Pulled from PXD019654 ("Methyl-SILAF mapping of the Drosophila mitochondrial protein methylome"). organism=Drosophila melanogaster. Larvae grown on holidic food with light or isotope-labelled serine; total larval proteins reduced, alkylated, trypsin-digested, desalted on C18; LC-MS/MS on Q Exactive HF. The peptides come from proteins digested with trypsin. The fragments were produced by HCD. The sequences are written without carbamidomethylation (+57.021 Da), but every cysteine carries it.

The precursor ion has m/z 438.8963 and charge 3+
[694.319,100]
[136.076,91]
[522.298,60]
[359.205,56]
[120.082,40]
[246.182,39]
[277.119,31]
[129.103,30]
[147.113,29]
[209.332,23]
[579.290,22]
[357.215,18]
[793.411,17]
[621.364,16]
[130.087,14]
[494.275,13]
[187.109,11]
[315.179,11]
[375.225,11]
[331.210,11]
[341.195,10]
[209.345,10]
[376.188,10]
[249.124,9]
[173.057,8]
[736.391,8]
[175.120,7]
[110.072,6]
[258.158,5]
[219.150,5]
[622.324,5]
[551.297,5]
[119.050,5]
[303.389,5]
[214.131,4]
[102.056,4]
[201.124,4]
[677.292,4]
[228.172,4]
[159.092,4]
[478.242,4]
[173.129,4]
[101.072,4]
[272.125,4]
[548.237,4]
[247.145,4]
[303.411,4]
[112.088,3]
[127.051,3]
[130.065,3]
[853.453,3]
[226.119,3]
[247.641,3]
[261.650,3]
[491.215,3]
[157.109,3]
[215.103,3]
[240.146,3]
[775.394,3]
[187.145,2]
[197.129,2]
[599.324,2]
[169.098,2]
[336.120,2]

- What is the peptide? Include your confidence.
    RTTYGDVFEVK 99%

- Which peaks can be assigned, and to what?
  102.056,E immonium
112.088,R-NH3 immonium
120.082,F immonium
129.103,y1-H2O
130.087,y1-NH3
136.076,Y immonium
147.113,y1
173.057,int GD
187.109,int DV-CO
215.103,int DV
219.150,int VF-CO
228.172,y2-H2O
240.146,b2-H2O
246.182,y2
247.145,int VF
249.124,int FE-CO
258.158,b2
261.650,y4^2+
272.125,int GDV
277.119,int FE
331.210,a3
336.120,int YGD
341.195,b3-H2O
357.215,y3-H2O
359.205,b3
375.225,y3
376.188,int VFE
491.215,int DVFE
522.298,y4
551.297,a5
579.290,b5
621.364,y5
677.292,b6-NH3
694.319,b6
736.391,y6
775.394,y7-H2O
793.411,y7